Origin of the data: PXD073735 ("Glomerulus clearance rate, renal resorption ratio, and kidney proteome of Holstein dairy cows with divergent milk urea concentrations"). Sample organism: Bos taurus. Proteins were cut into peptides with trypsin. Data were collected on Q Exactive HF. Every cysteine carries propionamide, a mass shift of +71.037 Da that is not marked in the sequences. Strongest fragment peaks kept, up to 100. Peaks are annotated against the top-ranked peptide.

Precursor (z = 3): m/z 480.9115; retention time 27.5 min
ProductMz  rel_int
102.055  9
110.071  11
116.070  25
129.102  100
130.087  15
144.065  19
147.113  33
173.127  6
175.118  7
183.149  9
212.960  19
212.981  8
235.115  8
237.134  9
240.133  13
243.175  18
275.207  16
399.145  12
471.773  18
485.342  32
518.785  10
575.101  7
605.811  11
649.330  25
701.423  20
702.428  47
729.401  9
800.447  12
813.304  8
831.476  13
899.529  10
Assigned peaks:
* 129.102 = y1-H2O
* 147.113 = y1
* 485.342 = y4
* 649.330 = y11(2+)
* 116.070 = a1
* 144.065 = b1
* 243.175 = y4(2+)
* 275.207 = y2
* 130.087 = y1-NH3
* 399.145 = int(SCH)
* 800.447 = y7
* 605.811 = y10(2+)
* 110.071 = imm H
* 518.785 = y9(2+)
* 237.134 = int(HV)
* 102.055 = imm E
Hits:
- (+42.01)-TSCHVAEDPIKK | 99%
PTMs: acetylation on the N-terminus
Calculated mass: 1439.7079 Da
Precursor error: +3.3 ppm
Precursor neutral mass: 1439.713 Da
Order not shown by the fragments: H4-V5, A6-D8, P9-I10